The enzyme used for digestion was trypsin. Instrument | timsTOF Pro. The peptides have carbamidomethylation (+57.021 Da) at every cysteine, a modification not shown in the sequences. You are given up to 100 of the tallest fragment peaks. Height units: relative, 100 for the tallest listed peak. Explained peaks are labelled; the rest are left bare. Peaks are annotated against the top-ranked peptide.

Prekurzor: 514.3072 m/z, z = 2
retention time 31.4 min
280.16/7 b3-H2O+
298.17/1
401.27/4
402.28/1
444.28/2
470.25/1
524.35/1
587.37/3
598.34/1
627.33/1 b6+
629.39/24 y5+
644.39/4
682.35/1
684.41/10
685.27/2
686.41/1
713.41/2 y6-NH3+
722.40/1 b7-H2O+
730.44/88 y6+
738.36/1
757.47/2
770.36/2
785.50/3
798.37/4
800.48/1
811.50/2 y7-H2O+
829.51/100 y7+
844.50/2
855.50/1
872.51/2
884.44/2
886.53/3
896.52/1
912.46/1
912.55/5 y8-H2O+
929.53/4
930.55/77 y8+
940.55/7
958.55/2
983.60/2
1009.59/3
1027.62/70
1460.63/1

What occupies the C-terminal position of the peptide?
Arginine, symbol R.

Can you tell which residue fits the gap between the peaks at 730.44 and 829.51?
A difference of 99.07 is observed; it matches valine (V), residue mass 99.07.

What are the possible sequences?
PTVTDIIIR (very strong, 99%)

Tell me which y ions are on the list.
y5, y6, y7 and y8.

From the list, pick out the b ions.
b6.